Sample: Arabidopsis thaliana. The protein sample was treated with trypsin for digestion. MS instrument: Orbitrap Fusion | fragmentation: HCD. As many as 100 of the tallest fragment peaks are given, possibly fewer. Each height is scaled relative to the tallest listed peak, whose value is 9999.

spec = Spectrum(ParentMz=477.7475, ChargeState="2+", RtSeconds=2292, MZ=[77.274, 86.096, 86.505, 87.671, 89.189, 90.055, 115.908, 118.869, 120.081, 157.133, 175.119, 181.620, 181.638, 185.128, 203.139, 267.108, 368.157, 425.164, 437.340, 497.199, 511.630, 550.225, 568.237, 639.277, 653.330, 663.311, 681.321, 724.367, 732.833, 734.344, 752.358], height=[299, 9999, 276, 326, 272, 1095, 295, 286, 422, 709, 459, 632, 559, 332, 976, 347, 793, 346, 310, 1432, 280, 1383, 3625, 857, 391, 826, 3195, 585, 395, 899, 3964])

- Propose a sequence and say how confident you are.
    ETHEAIAIA	0.99

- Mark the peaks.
    86.096 imm L/I
  752.358 b7
  568.237 b5
  681.321 b6
  497.199 b4
  550.225 b5-18
  90.055 y1
  203.139 y2
  734.344 b7-18
  663.311 b6-18
  368.157 b3
  724.367 a7
  653.330 a6
  267.108 internal HE
  185.128 y2-18

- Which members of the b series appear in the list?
  b3, b4, b5, b6 and b7.

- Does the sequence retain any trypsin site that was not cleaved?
  No, none.

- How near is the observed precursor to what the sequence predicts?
  Referenced to the computed m/z of 477.7482, the error is -1.4 ppm.